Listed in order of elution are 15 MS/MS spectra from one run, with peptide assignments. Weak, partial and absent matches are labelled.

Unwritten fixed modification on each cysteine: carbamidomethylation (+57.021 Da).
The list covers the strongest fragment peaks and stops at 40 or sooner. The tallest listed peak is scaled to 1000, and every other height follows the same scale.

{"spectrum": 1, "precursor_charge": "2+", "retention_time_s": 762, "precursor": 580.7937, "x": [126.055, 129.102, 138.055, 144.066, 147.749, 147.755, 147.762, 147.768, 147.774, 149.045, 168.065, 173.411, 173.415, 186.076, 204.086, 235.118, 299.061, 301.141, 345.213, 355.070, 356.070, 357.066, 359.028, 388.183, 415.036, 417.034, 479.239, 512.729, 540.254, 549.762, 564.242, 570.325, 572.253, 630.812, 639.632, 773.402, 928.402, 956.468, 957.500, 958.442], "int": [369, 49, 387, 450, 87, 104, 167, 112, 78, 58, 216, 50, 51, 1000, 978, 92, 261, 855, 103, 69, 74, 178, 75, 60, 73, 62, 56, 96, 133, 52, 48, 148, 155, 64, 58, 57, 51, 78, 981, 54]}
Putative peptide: unassigned
Precursor neutral mass: 1159.573 Da

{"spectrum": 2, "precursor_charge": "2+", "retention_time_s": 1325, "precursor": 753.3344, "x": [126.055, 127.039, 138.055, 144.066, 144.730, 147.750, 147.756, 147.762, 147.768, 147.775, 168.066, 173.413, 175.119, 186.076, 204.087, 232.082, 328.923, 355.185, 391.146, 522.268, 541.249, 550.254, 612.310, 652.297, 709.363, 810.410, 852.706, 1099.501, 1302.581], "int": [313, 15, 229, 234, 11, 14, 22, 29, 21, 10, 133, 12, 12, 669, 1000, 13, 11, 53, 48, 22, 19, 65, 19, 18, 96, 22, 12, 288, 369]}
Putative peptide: SSDTPPPGGER plus O-linked sugar of composition HexNAc2 (+406.159 Da), site not determined
ID confidence: highly likely
Precursor neutral mass: 1504.654 Da
Ion assignments: 138.055 oxonium HexNAc fragment, 144.066 oxonium HexNAc fragment, 168.066 oxonium HexNAc-2H2O, 175.119 y1, 186.076 oxonium HexNAc-H2O, 204.087 oxonium HexNAc, 355.185 y7²⁺, 391.146 b4, 550.254 Y0²⁺, 612.310 y6, 709.363 y7, 810.410 y8, 1099.501 Y0, 1302.581 Y1

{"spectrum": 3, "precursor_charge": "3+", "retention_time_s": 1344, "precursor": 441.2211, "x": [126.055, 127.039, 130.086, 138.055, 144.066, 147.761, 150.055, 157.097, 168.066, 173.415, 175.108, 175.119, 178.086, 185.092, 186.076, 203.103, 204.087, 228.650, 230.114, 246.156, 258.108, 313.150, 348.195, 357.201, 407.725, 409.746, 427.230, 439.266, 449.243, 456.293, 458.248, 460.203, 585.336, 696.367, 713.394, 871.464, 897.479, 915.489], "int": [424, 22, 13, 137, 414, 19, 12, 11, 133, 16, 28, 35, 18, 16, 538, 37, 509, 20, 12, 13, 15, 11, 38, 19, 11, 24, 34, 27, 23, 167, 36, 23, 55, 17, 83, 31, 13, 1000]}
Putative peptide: TTQEPLAR and O-linked sugar of composition HexNAc2 (+406.159 Da), position not fixed by the fragments
ID confidence: highly likely
Precursor neutral mass: 1320.641 Da
Ion assignments: 138.055 oxonium HexNAc fragment, 144.066 oxonium HexNAc fragment, 168.066 oxonium HexNAc-2H2O, 175.108 a2, 175.119 y1, 185.092 b2-H2O, 186.076 oxonium HexNAc-H2O, 203.103 b2, 204.087 oxonium HexNAc, 228.650 y4²⁺, 230.114 int. TQ, 246.156 y2, 258.108 int. QE, 313.150 b3-H2O, 348.195 y6-H2O²⁺, 357.201 y6²⁺, 407.725 y7²⁺, 439.266 y4-NH3, 456.293 y4, 458.248 Y0²⁺, 460.203 b4, 585.336 y5, 696.367 y6-NH3, 713.394 y6, 915.489 Y0

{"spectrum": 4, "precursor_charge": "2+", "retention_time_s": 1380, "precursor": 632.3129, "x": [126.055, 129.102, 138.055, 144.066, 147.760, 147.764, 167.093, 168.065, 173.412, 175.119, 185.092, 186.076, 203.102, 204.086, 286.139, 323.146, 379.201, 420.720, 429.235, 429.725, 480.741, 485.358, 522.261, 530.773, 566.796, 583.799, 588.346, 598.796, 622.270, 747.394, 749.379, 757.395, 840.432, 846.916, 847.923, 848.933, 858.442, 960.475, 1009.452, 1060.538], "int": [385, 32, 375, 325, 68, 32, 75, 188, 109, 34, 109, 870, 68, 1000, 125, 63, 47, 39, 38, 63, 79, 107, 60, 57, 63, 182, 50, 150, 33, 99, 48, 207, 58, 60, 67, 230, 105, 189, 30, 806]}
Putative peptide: none found
Precursor neutral mass: 1262.611 Da

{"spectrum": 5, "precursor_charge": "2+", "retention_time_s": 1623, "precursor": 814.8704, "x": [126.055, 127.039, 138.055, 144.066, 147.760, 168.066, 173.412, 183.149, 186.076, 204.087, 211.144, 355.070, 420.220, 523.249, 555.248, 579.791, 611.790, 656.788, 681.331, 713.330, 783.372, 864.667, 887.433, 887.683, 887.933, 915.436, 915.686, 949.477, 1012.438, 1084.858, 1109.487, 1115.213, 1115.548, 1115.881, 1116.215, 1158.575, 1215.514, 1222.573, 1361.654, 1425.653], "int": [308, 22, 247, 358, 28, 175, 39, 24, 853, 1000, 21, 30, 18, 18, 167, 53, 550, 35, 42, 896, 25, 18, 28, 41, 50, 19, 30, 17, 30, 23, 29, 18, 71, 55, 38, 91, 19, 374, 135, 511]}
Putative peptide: unknown
Precursor neutral mass: 1627.726 Da

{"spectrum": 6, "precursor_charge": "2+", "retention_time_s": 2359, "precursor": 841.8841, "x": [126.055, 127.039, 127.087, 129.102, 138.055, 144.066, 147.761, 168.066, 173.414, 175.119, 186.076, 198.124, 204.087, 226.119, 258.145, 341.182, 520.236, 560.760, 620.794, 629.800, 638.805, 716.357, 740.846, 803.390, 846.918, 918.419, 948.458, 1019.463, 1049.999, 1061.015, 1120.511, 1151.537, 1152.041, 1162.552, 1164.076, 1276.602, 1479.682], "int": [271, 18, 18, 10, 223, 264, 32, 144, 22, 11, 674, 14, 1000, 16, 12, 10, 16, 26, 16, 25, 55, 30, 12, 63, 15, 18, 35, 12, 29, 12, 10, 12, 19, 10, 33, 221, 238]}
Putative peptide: GVTTDSPVSEER, carrying O-linked sugar of composition HexNAc2 (+406.159 Da) at an undetermined site
ID confidence: highly likely
Precursor neutral mass: 1681.754 Da
Ion assignments: 129.102 a2, 138.055 oxonium HexNAc fragment, 144.066 oxonium HexNAc fragment, 168.066 oxonium HexNAc-2H2O, 175.119 y1, 186.076 oxonium HexNAc-H2O, 204.087 oxonium HexNAc, 258.145 b3, 341.182 b4-H2O, 520.236 y4, 560.760 y10²⁺, 638.805 Y0²⁺, 716.357 y6, 803.390 y7, 918.419 y8, 1019.463 y9, 1120.511 y10, 1276.602 Y0, 1479.682 Y1

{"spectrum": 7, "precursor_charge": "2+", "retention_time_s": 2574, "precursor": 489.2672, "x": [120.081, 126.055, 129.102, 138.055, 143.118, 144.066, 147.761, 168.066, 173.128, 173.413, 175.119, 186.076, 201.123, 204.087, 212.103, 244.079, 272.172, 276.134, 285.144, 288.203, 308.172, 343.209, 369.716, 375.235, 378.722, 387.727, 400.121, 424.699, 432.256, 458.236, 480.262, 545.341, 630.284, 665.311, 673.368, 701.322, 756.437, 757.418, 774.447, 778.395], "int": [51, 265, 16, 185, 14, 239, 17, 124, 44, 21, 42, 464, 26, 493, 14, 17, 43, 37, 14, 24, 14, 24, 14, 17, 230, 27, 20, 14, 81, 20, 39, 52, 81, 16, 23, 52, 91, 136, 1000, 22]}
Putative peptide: QTLGSLR plus O-linked sugar of composition HexNAc1 (+203.079 Da), site not determined
ID confidence: highly likely
Precursor neutral mass: 976.520 Da
Ion assignments: 138.055 oxonium HexNAc fragment, 144.066 oxonium HexNAc fragment, 168.066 oxonium HexNAc-2H2O, 173.128 int. SL-CO, 175.119 y1, 186.076 oxonium HexNAc-H2O, 201.123 int. SL, 204.087 oxonium HexNAc, 212.103 b2-H2O, 288.203 y2, 375.235 y3, 387.727 Y0²⁺, 432.256 y4, 545.341 y5, 774.447 Y0

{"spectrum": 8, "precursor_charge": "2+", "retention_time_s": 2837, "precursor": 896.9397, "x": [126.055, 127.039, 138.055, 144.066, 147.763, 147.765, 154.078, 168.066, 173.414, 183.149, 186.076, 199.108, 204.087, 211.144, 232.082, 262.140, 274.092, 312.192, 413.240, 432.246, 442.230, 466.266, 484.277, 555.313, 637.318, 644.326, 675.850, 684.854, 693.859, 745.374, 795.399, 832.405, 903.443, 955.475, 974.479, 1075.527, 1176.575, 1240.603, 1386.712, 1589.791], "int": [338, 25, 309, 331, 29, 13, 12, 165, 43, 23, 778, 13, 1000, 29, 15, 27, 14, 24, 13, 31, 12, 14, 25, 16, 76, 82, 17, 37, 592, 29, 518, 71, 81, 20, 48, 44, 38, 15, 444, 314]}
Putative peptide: LPTTAASTPDAVDK with O-linked sugar of composition HexNAc2 (+406.159 Da) (unlocalised)
ID confidence: highly likely
Precursor neutral mass: 1791.865 Da
Ion assignments: 138.055 oxonium HexNAc fragment, 144.066 oxonium HexNAc fragment, 168.066 oxonium HexNAc-2H2O, 183.149 a2, 186.076 oxonium HexNAc-H2O, 199.108 int. PT, 204.087 oxonium HexNAc, 211.144 b2, 262.140 y2, 312.192 b3, 413.240 b4, 432.246 y4, 442.230 int. PTTAA, 466.266 b5-H2O, 484.277 b5, 555.313 b6, 637.318 y13²⁺, 644.326 y6, 693.859 Y0²⁺, 745.374 y7, 795.399 Y1²⁺, 832.405 y8, 903.443 y9, 955.475 b10, 974.479 y10, 1075.527 y11, 1176.575 y12, 1240.603 b13, 1386.712 Y0, 1589.791 Y1

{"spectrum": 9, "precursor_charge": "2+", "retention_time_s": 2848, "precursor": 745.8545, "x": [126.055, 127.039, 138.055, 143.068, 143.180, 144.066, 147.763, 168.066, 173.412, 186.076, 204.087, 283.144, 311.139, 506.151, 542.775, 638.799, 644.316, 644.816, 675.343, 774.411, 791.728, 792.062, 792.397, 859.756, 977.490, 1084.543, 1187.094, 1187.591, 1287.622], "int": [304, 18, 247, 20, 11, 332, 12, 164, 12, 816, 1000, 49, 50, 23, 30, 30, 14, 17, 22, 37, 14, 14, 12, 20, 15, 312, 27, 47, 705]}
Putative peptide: unassigned
Precursor neutral mass: 1489.694 Da

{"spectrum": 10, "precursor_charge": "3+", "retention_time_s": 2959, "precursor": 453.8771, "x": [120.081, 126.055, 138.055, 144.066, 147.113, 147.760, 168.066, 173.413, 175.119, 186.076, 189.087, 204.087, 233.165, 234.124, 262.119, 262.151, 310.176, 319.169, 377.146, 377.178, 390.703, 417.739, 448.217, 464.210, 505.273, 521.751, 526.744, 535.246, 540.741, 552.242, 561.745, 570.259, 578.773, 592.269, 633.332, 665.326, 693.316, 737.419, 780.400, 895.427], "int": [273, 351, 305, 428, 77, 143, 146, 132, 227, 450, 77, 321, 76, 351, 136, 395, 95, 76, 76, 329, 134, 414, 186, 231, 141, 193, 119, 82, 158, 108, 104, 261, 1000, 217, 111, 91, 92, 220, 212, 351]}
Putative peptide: NFDFQKS(O-HexNAc1)DR
ID confidence: highly likely
Precursor error: -0.6 ppm
Share of listed intensity explained: 60%
Precursor neutral mass: 1358.609 Da
Ion assignments: 120.081 immonium F, 138.055 oxonium HexNAc fragment, 144.066 oxonium HexNAc fragment, 168.066 oxonium HexNAc-2H2O, 175.119 y1, 186.076 oxonium HexNAc-H2O, 204.087 oxonium HexNAc, 234.124 a2, 262.119 b2, 377.146 b3, 377.178 y3, 390.703 y6²⁺, 448.217 y7²⁺, 505.273 y4, 521.751 y8²⁺, 578.773 Y0²⁺, 633.332 y5, 780.400 y6, 895.427 y7

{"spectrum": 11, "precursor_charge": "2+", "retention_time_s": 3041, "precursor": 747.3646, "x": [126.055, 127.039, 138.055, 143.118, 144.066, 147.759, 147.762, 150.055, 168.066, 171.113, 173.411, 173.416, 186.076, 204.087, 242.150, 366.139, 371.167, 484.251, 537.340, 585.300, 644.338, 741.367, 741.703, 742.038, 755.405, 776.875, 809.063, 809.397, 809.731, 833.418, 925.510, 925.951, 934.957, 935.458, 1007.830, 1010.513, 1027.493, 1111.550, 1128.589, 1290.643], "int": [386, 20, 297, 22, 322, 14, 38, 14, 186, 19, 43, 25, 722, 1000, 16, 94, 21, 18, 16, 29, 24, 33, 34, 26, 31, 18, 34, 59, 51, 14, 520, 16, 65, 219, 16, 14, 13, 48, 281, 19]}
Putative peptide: AVAVTLQSH with O-linked sugar of composition HexNAc2Hex1 (+568.212 Da); the site is not settled
ID confidence: highly likely
Precursor neutral mass: 1492.715 Da
Ion assignments: 138.055 oxonium HexNAc fragment, 143.118 a2, 144.066 oxonium HexNAc fragment, 168.066 oxonium HexNAc-2H2O, 171.113 b2, 186.076 oxonium HexNAc-H2O, 204.087 oxonium HexNAc, 242.150 b3, 366.139 oxonium HexHexNAc, 371.167 y3, 484.251 y4, 537.340 b6-H2O, 585.300 y5, 755.405 y7, 925.510 Y0, 1128.589 Y1

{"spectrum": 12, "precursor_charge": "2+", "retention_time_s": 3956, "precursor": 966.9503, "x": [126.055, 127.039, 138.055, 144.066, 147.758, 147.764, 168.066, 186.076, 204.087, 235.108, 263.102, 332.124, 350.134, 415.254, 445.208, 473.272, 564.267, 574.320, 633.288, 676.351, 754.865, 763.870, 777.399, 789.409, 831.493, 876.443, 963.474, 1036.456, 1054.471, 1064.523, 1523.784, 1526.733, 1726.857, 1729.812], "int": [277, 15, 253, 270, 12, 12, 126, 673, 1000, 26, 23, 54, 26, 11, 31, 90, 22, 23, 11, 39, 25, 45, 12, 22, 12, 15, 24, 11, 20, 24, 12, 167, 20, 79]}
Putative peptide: DFSLTSSSQTPGATK plus O-linked sugar of composition HexNAc2 (+406.159 Da), site not determined
ID confidence: highly likely
Precursor neutral mass: 1931.886 Da
Ion assignments: 138.055 oxonium HexNAc fragment, 144.066 oxonium HexNAc fragment, 168.066 oxonium HexNAc-2H2O, 186.076 oxonium HexNAc-H2O, 204.087 oxonium HexNAc, 235.108 a2, 263.102 b2, 332.124 b3-H2O, 350.134 b3, 445.208 b4-H2O, 473.272 y5, 564.267 b5, 574.320 y6, 633.288 b6-H2O, 763.870 Y0²⁺, 789.409 y8, 876.443 y9, 963.474 y10, 1036.456 b10-H2O, 1054.471 b10, 1064.523 y11, 1526.733 Y0, 1729.812 Y1

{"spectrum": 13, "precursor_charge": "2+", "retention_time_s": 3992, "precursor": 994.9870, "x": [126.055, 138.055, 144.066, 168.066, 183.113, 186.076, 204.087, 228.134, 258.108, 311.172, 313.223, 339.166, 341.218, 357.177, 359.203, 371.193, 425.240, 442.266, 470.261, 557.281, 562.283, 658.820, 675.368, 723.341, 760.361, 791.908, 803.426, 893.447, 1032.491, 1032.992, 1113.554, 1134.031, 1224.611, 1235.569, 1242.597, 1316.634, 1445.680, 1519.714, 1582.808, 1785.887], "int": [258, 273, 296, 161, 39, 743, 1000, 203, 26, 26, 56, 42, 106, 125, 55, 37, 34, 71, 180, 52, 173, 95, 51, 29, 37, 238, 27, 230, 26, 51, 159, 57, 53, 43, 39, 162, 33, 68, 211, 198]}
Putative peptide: unassigned
Precursor neutral mass: 1987.959 Da

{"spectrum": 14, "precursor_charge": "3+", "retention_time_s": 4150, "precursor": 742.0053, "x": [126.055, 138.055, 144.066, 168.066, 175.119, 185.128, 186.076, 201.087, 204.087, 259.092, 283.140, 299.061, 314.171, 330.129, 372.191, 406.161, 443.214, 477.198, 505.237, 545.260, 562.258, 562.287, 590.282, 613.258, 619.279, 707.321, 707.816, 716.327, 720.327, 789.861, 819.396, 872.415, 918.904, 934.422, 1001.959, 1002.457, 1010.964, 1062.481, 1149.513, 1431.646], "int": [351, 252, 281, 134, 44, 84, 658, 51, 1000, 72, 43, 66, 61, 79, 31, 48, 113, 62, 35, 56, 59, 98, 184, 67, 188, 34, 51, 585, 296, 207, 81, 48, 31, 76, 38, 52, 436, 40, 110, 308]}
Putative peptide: LAEEFPGQSQDVTGGSQDR and O-linked sugar of composition HexNAc1 (+203.079 Da), position not fixed by the fragments
ID confidence: highly likely
Precursor neutral mass: 2222.994 Da
Ion assignments: 138.055 oxonium HexNAc fragment, 144.066 oxonium HexNAc fragment, 168.066 oxonium HexNAc-2H2O, 175.119 y1, 185.128 b2, 186.076 oxonium HexNAc-H2O, 201.087 int. AE, 204.087 oxonium HexNAc, 259.092 int. EE, 283.140 int. PGQ, 314.171 b3, 330.129 int. AEE, 406.161 int. EEF, 443.214 b4, 477.198 int. AEEF, 505.237 y4, 562.258 y5, 562.287 a5, 590.282 b5, 613.258 int. PGQSQD, 619.279 y6, 707.321 y14-H2O²⁺, 707.816 y14-NH3²⁺, 716.327 y14²⁺, 720.327 y7, 789.861 y15²⁺, 819.396 y8, 872.415 b8, 918.904 y17²⁺, 934.422 y9, 1010.964 Y0²⁺, 1062.481 y10, 1149.513 y11, 1431.646 y14

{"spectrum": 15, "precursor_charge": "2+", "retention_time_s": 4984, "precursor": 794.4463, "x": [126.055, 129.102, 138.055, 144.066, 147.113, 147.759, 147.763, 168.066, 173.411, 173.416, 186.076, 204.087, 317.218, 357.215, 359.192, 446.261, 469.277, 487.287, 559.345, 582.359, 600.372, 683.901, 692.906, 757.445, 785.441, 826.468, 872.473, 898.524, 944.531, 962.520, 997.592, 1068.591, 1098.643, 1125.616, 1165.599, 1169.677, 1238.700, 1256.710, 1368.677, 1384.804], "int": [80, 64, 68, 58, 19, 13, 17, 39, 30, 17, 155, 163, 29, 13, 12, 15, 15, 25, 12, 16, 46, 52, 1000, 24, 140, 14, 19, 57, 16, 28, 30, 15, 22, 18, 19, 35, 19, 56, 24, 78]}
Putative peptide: KSATVIPEIEGIK and O-linked sugar of composition HexNAc1 (+203.079 Da), position not fixed by the fragments
ID confidence: highly likely
Precursor neutral mass: 1586.878 Da
Ion assignments: 129.102 y1-H2O, 138.055 oxonium HexNAc fragment, 144.066 oxonium HexNAc fragment, 147.113 y1, 168.066 oxonium HexNAc-2H2O, 186.076 oxonium HexNAc-H2O, 204.087 oxonium HexNAc, 317.218 y3, 359.192 int. SATV, 446.261 y4, 469.277 b5-H2O, 487.287 b5, 559.345 y5, 582.359 b6-H2O, 600.372 b6, 692.906 Y0²⁺, 785.441 y7, 826.468 b8, 898.524 y8, 997.592 y9, 1068.591 b10, 1098.643 y10, 1125.616 b11, 1169.677 y11, 1238.700 b12, 1256.710 y12, 1384.804 Y0

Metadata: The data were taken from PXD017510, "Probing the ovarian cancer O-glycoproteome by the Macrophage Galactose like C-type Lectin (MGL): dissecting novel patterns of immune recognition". Derived from Homo sapiens. Conditions of this sample: strain: SKOV-3; material: total cell lysate; genotype: COSMC knockout (SimpleCell); medium: McCoy's 5a with 10% fetal calf serum; health: ovarian cancer; extract: VVA lectin weak affinity chromatography Tn-glycopeptide enrichment. The enzyme used for digestion was trypsin. Spectra were recorded on Orbitrap Fusion using HCD fragmentation.